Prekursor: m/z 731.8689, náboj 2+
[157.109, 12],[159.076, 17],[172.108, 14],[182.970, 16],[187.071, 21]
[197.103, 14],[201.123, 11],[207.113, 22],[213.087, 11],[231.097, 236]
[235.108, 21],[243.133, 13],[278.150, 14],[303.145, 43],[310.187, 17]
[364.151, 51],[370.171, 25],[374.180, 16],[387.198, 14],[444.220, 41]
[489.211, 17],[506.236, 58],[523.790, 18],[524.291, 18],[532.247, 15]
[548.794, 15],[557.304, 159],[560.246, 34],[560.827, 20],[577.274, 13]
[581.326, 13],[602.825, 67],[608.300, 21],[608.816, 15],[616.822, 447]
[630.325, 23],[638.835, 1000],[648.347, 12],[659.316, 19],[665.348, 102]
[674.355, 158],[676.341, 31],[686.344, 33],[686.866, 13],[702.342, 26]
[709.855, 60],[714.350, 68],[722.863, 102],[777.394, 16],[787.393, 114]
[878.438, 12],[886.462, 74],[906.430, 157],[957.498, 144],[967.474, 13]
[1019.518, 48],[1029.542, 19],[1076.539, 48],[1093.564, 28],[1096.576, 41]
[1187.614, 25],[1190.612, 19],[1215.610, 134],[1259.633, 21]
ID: GEYRAVTELGRPD
Reliability: 0.99
Modified residues: none
Molecular formula: C62H99N19O22
Theoretical neutral mass: 1461.7212 Da
Error: +1.4 ppm
Matched intensity: 79%
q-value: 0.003
Protein: HLA class II histocompatibility antigen, DR beta 5 chain (HLA-DRB5, Q30154)
Protein positions: 74-86
Protein's organism: Homo sapiens
Ion assignments: a(2) 159.076, b(2) 187.071, internal-VT 201.123, y(2)-H2O 213.087, y(2) 231.097, internal-EL 243.133, y(3)-NH3 370.171, y(3) 387.198, y(4) 444.220, b(4)-NH3 489.211, b(4) 506.236, y(10)-NH3^2 548.794, y(5) 557.304, b(5)-NH3 560.246, b(5) 577.274, b(11)^2 616.822, y(11)-NH3^2 630.325, y(11)^2 638.835, a(6) 648.347, b(6)-NH3 659.316, b(12)^2 665.348, b(6) 676.341, y(6) 686.344, parent-H2O^2 722.863, b(7) 777.394, y(7) 787.393, a(8) 878.438, y(8) 886.462, b(8) 906.430, y(9) 957.498, b(9) 1019.518, b(10) 1076.539, y(10)-NH3 1096.576, b(11)-NH3 1215.610, y(11)-NH3 1259.633

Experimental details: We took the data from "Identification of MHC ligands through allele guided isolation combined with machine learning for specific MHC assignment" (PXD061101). This sample is of Homo sapiens origin. Note that the peptides were measured with no protease digestion. Instrument: Q Exactive (fragmentation by HCD).